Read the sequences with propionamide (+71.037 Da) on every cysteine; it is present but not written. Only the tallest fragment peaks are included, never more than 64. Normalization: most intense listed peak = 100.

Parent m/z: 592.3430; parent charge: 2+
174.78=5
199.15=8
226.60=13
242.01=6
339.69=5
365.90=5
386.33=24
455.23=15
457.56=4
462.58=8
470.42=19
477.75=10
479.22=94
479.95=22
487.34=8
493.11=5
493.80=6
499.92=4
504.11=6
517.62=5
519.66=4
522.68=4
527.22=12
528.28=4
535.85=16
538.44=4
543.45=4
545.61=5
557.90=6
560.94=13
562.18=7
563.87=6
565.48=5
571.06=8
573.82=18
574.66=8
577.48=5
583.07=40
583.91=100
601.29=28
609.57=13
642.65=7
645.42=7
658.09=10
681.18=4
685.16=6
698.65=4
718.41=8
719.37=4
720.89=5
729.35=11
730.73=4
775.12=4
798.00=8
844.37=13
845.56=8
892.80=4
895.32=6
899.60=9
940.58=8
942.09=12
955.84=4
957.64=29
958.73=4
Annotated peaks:
386.33 → y3
487.34 → y4
601.29 → y5
729.35 → y6
844.37 → y7
957.64 → y8
479.22 → y8++
535.85 → y9++
455.23 → b4
470.42 → y8-H2O++
199.15 → a2
583.07 → precursor-H2O++
845.56 → y7 isotope
958.73 → y8 isotope
First choice: LLLDKNTPNR [0.99]
Modified residues: none
Chemical formula: C51H90N16O16
Explained intensity: 42%
Bonds covered: 7 of 9
Source protein: Adenylyl-sulfate reductase subunit alpha (aprA, A0ABQ0E4A1)
Measured neutral mass: 1182.671 Da
Residues whose order the peaks leave open: P8-R10

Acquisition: The sample was prepared from Desulfovibrio falkowii. Sample details: strain: G11 (DSM 7057); material: cells; medium: heterotrophic (acetate/H2/CO2/sulphate); time: late exponential phase. Peptides were generated by digestion with trypsin. Fragmentation was carried out by CID, with LTQ Orbitrap as the instrument. Fragment tolerance: 0.5 m/z.